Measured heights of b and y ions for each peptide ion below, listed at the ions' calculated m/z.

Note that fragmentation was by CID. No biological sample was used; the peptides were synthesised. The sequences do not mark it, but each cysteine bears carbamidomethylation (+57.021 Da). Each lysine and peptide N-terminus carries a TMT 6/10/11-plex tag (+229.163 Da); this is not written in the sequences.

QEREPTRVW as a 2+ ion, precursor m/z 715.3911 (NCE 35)
304.166 2 y2
329.687 1 y5²⁺
358.229 15 b1
386.711 1 b4²⁺
460.267 5 y3
472.259 20 y7²⁺
485.761 3 b6²⁺
487.271 45 b2
536.780 4 y8²⁺
561.314 4 y4
563.812 100 b7²⁺
613.346 77 b8²⁺
643.372 27 b3
658.367 83 y5
772.415 56 b4
787.410 17 y6
869.468 2 b5
943.511 33 y7
970.516 4 b6
1072.553 3 y8

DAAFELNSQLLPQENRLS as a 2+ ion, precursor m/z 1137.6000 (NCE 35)
345.197 8 b1
416.234 5 b2
487.271 10 b3
489.278 7 y4
618.321 2 y5
634.340 11 b4
746.379 2 y6
756.412 1 y13²⁺
763.382 24 b5
843.432 100 y7
876.466 14 b6
956.516 23 y8
990.509 14 b7
1028.537 22 b16²⁺
1069.600 12 y9
1077.541 7 b8
1085.079 15 b17²⁺
1197.659 4 y10
1205.600 18 b9
1284.691 11 y11
1318.684 36 b10
1398.734 13 y12
1431.768 62 b11
1511.818 17 y13
1640.860 7 y14
1656.879 1 b13
1785.922 3 b14
1787.929 7 y15
1858.966 4 y16
1930.003 15 y17

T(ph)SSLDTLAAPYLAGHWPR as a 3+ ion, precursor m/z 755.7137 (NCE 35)
272.172 5 y2
298.159 1 y4²⁺
326.669 1 y5²⁺
362.188 2 y6²⁺
411.184 3 b1
418.730 3 y7²⁺
458.251 15 y3
498.216 1 b2
500.262 5 y8²⁺
548.788 47 y9²⁺
584.307 16 y10²⁺
585.248 13 b3
595.310 5 y4
619.825 8 y11²⁺
652.331 20 y5
676.367 4 y12²⁺
698.332 10 b4
723.369 100 y6
726.891 7 y13²⁺
784.404 2 y14²⁺
813.359 14 b5
836.453 11 y7
840.946 2 y15²⁺
884.462 2 y16²⁺
904.445 9 b15²⁺
914.407 13 b6
927.979 4 y17²⁺
997.485 10 b16²⁺
999.516 8 y8
1027.491 3 b7
1046.011 1 b17²⁺
1096.569 53 y9
1098.528 29 b8
1167.606 7 y10
1169.565 25 b9
1238.643 5 y11

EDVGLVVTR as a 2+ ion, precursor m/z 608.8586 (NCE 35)
175.119 6 y1
276.167 2 y2
359.213 16 b1
375.235 3 y3
474.303 87 y4
573.308 7 b3
587.388 17 y5
630.330 7 b4
644.409 13 y6
743.477 100 y7
842.482 33 b6
858.504 16 y8
941.551 21 b7
1042.598 11 b8

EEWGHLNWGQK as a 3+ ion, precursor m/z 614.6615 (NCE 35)
359.213 2 b1
374.221 2 y4²⁺
376.276 19 y1
434.711 61 b5²⁺
487.785 5 y6²⁺
488.255 11 b2
491.253 35 b6²⁺
504.334 16 y2
548.275 100 b7²⁺
556.314 4 y7²⁺
561.356 69 y3
584.825 2 y8²⁺
641.314 29 b8²⁺
669.825 15 b9²⁺
674.335 4 b3
677.865 6 y9²⁺
731.356 28 b4
733.854 10 b10²⁺
747.435 39 y4
861.478 42 y5
868.415 18 b5
974.562 8 y6
981.499 6 b6
1095.542 2 b7

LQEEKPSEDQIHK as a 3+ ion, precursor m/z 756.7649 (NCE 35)
257.171 5 y2²⁺
313.713 5 y3²⁺
343.254 19 b1
376.276 58 y1
377.742 12 y4²⁺
435.256 5 y5²⁺
471.313 15 b2
499.777 1 y6²⁺
513.335 100 y2
543.832 69 b5²⁺
592.358 20 b6²⁺
600.355 34 b3
626.419 31 y3
635.874 19 b7²⁺
700.395 43 b8²⁺
729.398 52 b4
770.448 50 y9²⁺
821.938 95 b10²⁺
834.970 40 y10²⁺
869.504 22 y5
878.480 81 b11²⁺
899.491 11 y11²⁺
963.520 32 y12²⁺
998.547 4 y6
1085.579 5 y7
1086.656 14 b5
1182.632 24 y8
1183.709 20 b6
1514.810 6 b9
1642.869 2 b10
1755.953 1 b11

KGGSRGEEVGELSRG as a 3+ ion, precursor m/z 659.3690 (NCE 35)
294.218 1 b1²⁺
319.172 3 y3
351.239 1 b3²⁺
394.755 3 b4²⁺
432.257 35 y4
472.806 24 b5²⁺
488.241 3 y9²⁺
501.316 7 b6²⁺
516.751 7 y10²⁺
561.299 6 y5
565.838 37 b7²⁺
587.428 11 b1
594.802 4 y11²⁺
618.321 17 y6
630.359 58 b8²⁺
638.318 52 y12²⁺
644.450 17 b2
666.829 1 y13²⁺
679.893 10 b9²⁺
695.339 13 y14²⁺
701.471 4 b3
708.404 11 b10²⁺
717.389 32 y7
772.925 100 b11²⁺
788.503 3 b4
829.467 20 b12²⁺
846.432 15 y8
872.983 17 b13²⁺
975.474 3 y9
1032.496 15 y10
1389.672 1 y14

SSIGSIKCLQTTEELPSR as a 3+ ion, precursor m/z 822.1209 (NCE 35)
317.202 4 b1
359.204 10 y3
404.234 6 b2
472.288 37 y4
517.318 6 b3
566.361 18 b7²⁺
574.340 5 b4
601.330 20 y5
646.376 13 b8²⁺
661.372 7 b5
702.918 11 b9²⁺
730.373 5 y6
766.947 35 b10²⁺
774.456 7 b6
817.471 2 b11²⁺
831.421 7 y7
845.953 6 y12²⁺
867.995 7 b12²⁺
902.495 4 y13²⁺
932.468 46 y8
946.011 3 y14²⁺
974.522 25 y15²⁺
997.037 100 b14²⁺
1031.064 11 y16²⁺
1053.579 38 b15²⁺
1060.527 10 y9
1074.580 19 y17²⁺
1131.714 4 b7
1145.622 23 b17²⁺
1173.611 6 y10
1333.642 7 y11
1404.828 1 b9
1690.900 1 y12

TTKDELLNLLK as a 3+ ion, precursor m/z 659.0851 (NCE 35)
331.218 4 b1
376.276 38 y1
395.265 6 b3²⁺
432.266 1 b2
452.779 100 b4²⁺
489.360 67 y2
517.300 55 b5²⁺
573.842 65 b6²⁺
602.444 26 y3
630.384 64 b7²⁺
687.406 69 b8²⁺
716.487 50 y4
743.948 55 b9²⁺
772.495 2 y9²⁺
800.490 22 b10²⁺
823.019 14 y10²⁺
829.571 19 y5
904.550 4 b4
942.655 13 y6
1033.593 1 b5
1071.698 26 y7
1146.677 2 b6
1186.724 2 y8
1259.761 3 b7

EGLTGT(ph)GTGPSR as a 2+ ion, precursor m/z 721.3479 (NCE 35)
287.651 2 y6²⁺
359.213 15 b1
378.158 3 y7²⁺
416.225 16 y4
457.192 16 y9²⁺
513.734 3 y10²⁺
517.273 16 y5
529.318 12 b3
542.245 13 y11²⁺
574.294 100 y6
630.366 14 b4
687.387 17 b5
812.330 5 y8
868.401 5 b6
913.378 7 y9
925.423 24 b7
1026.471 8 b8
1083.492 10 b9
1267.577 13 b11

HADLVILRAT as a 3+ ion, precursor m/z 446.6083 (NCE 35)
230.648 1 y4²⁺
277.150 26 b3²⁺
287.190 20 y5²⁺
333.692 74 b4²⁺
336.724 10 y6²⁺
347.204 12 y3
367.229 4 b1
383.226 92 b5²⁺
393.266 3 y7²⁺
438.266 3 b2
439.768 4 b6²⁺
460.288 55 y4
496.311 3 b7²⁺
553.293 17 b3
573.372 100 y5
574.361 43 b8²⁺
609.880 12 b9²⁺
666.377 34 b4
672.440 17 y6
765.446 24 b5
785.524 5 y7

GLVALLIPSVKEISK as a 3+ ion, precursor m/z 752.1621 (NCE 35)
287.192 5 b1
288.700 1 y3²⁺
376.276 37 y1
400.276 12 b2
463.308 10 y2
499.344 10 b3
531.850 9 y5²⁺
570.381 21 b4
576.392 10 y3
581.384 13 y6²⁺
624.900 5 y7²⁺
673.426 100 y8²⁺
683.465 37 b5
705.434 10 y4
729.968 58 y9²⁺
775.526 4 b11²⁺
786.510 8 y10²⁺
796.549 47 b6
840.047 9 b12²⁺
843.052 13 y11²⁺
878.571 22 y12²⁺
896.589 11 b13²⁺
909.633 38 b7
928.105 6 y13²⁺
940.105 9 b14²⁺
984.647 5 y14²⁺
1062.692 5 y5
1093.718 1 b9
1161.761 17 y6
1192.787 2 b10
1345.846 34 y8
1458.930 2 y9

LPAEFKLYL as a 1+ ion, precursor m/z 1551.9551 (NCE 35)
511.344 1 b3
640.387 7 b4
765.507 5 y4
787.455 6 b5
912.576 14 y5
1041.618 5 y6
1112.655 1 y7
1144.713 66 b6
1209.708 100 y8
1257.797 75 b7
1420.860 98 b8

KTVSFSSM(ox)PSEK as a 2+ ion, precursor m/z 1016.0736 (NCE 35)
376.276 46 y1
505.318 11 y2
554.842 2 b6²⁺
587.428 37 b1
592.350 4 y3
598.358 4 b7²⁺
671.876 5 b8²⁺
672.339 2 y10²⁺
688.476 21 b2
689.403 100 y4
720.402 1 b9²⁺
722.863 2 y11²⁺
763.918 1 b10²⁺
787.544 40 b3
828.439 12 b11²⁺
836.439 4 y5
874.576 18 b4
923.471 12 y6
1021.645 14 b5
1108.677 17 b6
1157.571 8 y8
1195.709 21 b7
1244.603 15 y9
1342.744 31 b8
1343.671 18 y10
1444.719 14 y11
1526.829 2 b10
1655.871 15 b11